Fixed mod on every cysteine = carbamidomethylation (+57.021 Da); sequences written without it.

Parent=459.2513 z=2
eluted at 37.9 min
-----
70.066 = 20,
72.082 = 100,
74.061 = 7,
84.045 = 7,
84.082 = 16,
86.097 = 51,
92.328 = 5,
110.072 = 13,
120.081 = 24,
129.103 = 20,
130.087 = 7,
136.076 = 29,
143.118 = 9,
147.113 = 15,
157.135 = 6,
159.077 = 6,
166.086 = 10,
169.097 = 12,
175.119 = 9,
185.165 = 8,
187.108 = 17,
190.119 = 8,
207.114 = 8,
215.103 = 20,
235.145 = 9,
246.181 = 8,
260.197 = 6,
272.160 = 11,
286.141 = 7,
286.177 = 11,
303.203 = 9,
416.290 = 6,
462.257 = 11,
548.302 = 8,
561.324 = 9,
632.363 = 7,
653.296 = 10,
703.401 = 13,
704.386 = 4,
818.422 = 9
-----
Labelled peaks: 147.11 y1, 246.18 y2, 462.26 y4, 561.32 y5, 632.36 y6, 703.40 y7, 818.42 y8, 215.10 b2, 286.14 b3, 129.10 y1-H2O, 130.09 y1-NH3, 272.16 y5-H2O++, 187.11 a2, 72.08 imm. V, 84.05 imm. E-H2O, 84.08 imm. K-NH3
Putative peptide: VDAAVSEVK - 99%
Mods: none | Molecular formula: C39H68N10O15 | Monoisotopic mass: 916.4866 Da | Error: +1.6 ppm | Matched intensity: 49% | Bond coverage: 7 of 8 | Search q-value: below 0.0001 | Protein: Receptor-interacting serine/threonine-protein kinase 3 (Ripk3, Q9QZL0) | Residues: 299-307 | Protein's organism: Mus musculus | Neutral mass: 916.488 Da | Residues the ladder does not order: S6-E7

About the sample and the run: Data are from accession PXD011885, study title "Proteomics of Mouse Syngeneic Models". The sample analysed here came from Mus musculus. Sample conditions: strain: A20; tumor type: B cell lymphoma; extract: membrane-enriched fraction. The proteins were cleaved with trypsin. Acquisition details: instrument Q Exactive, fragmentation HCD.